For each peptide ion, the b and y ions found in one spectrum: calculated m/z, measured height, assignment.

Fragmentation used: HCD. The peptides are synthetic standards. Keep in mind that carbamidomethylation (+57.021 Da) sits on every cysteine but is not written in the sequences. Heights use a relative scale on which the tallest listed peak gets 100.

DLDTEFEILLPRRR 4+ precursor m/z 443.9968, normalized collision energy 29
175.119 51 y1+
229.118 42 b2+
270.852 3 y6+++
292.691 11 y4++
308.547 4 y7+++
331.220 2 y2+
344.145 13 b3+
349.233 24 y5++
400.584 3 y9+++
405.775 100 y6++
445.193 13 b4+
462.317 94 y7++
477.281 1 y11+++
515.623 3 y12+++
526.838 88 y8++
574.235 9 b5+
600.372 87 y9++
664.893 31 y10++
715.417 15 y11++
721.304 2 b6+

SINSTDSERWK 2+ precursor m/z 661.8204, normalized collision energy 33
147.113 5 y1+
201.123 38 b2+
315.166 15 b3+
333.192 4 y2+
353.188 3 y5++
402.198 4 b4+
410.701 1 y6++
461.225 7 y7++
489.293 12 y3+
495.728 3 b9++
504.741 14 y8++
561.762 31 y9++
618.336 9 y4+
705.368 40 y5+
820.395 39 y6+
921.442 45 y7+
990.449 11 b9+
1008.474 56 y8+
1122.517 100 y9+

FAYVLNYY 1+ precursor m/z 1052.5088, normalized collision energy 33
182.081 2 y1+
219.113 31 b2+
345.145 18 y2+
382.176 100 b3+
459.187 2 y3+
481.245 25 b4+
572.271 2 y4+
594.329 5 b5+
708.372 3 b6+
871.435 4 b7+

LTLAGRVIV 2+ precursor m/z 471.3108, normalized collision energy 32
118.086 5 y1+
215.139 29 b2+
231.170 2 y2+
356.229 1 b7++
364.245 2 y7++
399.260 1 b4+
486.340 1 y4+
543.361 36 y5+
612.383 5 b6+
614.398 86 y6+
711.451 10 b7+
727.482 100 y7+
824.535 3 b8+
828.530 31 y8+

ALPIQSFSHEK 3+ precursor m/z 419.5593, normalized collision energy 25
147.113 2 y1+
185.128 21 b2+
276.155 3 y2+
413.214 3 y3+
431.706 7 y7++
488.248 8 y8++
500.246 7 y4+
536.775 100 y9++
647.315 5 y5+
734.347 20 y6+
862.405 32 y7+
975.489 7 y8+

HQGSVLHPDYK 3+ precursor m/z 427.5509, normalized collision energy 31
147.113 34 y1+
261.632 5 y4++
266.125 34 b2+
310.176 100 y2+
323.146 4 b3+
330.161 6 y5++
380.198 15 b7++
386.703 2 y6++
410.178 13 b4+
425.203 18 y3+
486.238 23 b9++
508.264 2 y9++
509.247 26 b5+
522.256 64 y4+
622.331 59 b6+
659.315 10 y5+
759.390 6 b7+
772.399 4 y6+
871.467 2 y7+
958.499 1 y8+
1015.521 2 y9+

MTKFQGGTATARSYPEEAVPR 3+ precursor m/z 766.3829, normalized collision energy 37
175.119 17 y1+
272.172 18 y2+
361.190 7 b3+
442.277 23 y4+
508.259 18 b4+
571.320 14 y5+
637.828 5 y11++
797.415 21 y7+
802.905 9 y15++
831.416 84 y16++
895.445 64 y17++
960.479 9 y8+
968.979 100 y18++
1033.027 15 y19++
1047.510 13 y9+

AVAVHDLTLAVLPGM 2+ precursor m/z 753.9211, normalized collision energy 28
150.058 1 y1+
207.080 2 y2+
304.133 100 y3+
417.217 14 y4+
460.764 2 b9++
478.277 2 b5+
496.282 8 b10++
545.816 3 b11++
593.304 2 b6+
706.388 3 b7+
807.436 5 b8+
920.520 9 b9+
991.557 23 b10+
1090.625 36 b11+
1203.710 30 b12+